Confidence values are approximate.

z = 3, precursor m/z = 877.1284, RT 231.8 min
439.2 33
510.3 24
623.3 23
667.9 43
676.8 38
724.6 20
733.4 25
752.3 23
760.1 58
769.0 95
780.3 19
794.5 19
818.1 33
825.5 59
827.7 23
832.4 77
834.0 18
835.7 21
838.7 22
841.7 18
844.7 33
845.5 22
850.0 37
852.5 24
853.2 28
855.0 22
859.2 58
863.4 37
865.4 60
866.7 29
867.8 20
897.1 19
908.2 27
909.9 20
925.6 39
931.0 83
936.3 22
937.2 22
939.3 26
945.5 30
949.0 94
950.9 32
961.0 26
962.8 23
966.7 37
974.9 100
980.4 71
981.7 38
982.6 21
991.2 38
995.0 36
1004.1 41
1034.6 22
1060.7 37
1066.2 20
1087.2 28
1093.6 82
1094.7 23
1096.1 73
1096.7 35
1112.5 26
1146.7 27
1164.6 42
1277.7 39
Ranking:
1) DYQELMNTK(+229.16)LALDLEIATYR (confident)
Modified residues: a TMT 6/10/11-plex tag on K9 | Monoisotopic mass: 2628.3672 Da | Error: -1.5 ppm | Bonds covered: 14 of 19 | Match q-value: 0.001 | Protein: Keratin, type II cytoskeletal 1 (KRT1, P04264) | Residues: 464-483 | Species: Homo sapiens | Measured neutral mass: 2628.363 Da | Residues the ladder does not order: D1-Q3, E4-L5, N7-T8, Y19-R20
Marked peaks:
769.0 → b_11(2+)
1093.6 → y_9
1096.1 → b_17(2+)
980.4 → y_8
865.4 → y_7
825.5 → b_12(2+)
1164.6 → y_10
1004.1 → b_15(2+)
925.6 → y_14(2+)
1277.7 → y_11
991.2 → y_15(2+)
676.8 → b_9(2+)
1060.7 → b_16(2+)
818.1 → y_12(2+)
439.2 → y_3
1087.2 → b_17-H2O(2+)
1146.7 → b_18(2+)
1112.5 → y_17(2+)
733.4 → b_10(2+)
510.3 → y_4
1094.7 → y_9 M+1
752.3 → y_6
623.3 → y_5
724.6 → b_10-H2O(2+)
780.3 → b_6

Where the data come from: Organism: Rattus norvegicus. Protease used: trypsin. The instrument was Orbitrap Fusion Lumos, and the fragmentation method was CID. Expect fragment mass errors of up to 0.5 m/z.